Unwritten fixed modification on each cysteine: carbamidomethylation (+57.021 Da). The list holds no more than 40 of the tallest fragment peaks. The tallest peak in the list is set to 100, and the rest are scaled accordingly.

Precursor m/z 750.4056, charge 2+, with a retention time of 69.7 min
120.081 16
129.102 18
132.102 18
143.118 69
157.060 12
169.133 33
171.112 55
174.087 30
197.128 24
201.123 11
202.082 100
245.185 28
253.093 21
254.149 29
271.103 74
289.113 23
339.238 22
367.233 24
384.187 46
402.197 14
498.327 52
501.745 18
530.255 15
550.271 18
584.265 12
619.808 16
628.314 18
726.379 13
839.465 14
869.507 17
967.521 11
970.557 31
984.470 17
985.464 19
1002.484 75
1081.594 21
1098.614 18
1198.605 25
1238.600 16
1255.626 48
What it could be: {"NSSLQTNKEPVGIL": "very high"}
Formula: C64H110N18O23 | Calculated monoisotopic mass: 1498.7991 Da | Precursor mass error: -1.6 ppm | Matched intensity: 88% | Protein: Carnitine O-acetyltransferase (CRAT, P43155) | Position in protein: 238-251
Peak labels: b(2) at 202.082; b(9) at 1002.484; b(3)-H2O at 271.103; internal-GI-CO at 143.118; internal-GI at 171.112; y(5) at 498.327; b(12) at 1255.626; b(4)-H2O at 384.187; internal-PV-CO at 169.133; y(9) at 970.557; a(2) at 174.087; internal-PVG at 254.149; y(2) at 245.185; b(11) at 1198.605; internal-PVGI at 367.233; internal-PV at 197.128; b(3) at 289.113; y(10)-NH3 at 1081.594; b(9)-NH3 at 985.464; b(12)^2 at 628.314; b(10)^2 at 550.271; b(9)^2 at 501.745; y(1) at 132.102; y(10) at 1098.614; b(9)-H2O at 984.470; y(8) at 869.507; b(12)-NH3 at 1238.600; b(12)-NH3^2 at 619.808; b(5) at 530.255; b(4) at 402.197; internal-SL at 201.123

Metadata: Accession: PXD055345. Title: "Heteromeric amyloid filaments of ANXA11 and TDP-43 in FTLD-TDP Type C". organism=Homo sapiens. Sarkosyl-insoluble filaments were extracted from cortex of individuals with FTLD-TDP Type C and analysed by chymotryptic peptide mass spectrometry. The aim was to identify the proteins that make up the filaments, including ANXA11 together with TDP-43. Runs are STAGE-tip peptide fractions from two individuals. Experimental condition: material: prefrontal cortex, sarkosyl-insoluble filament extract; clinical group: FTLD-TDP type C; extract: sarkosyl-insoluble, chymotrypsin digest; fraction: 2. Proteolysis was carried out with chymotrypsin. Peptides were fragmented with HCD and the spectra were recorded on Q Exactive Plus.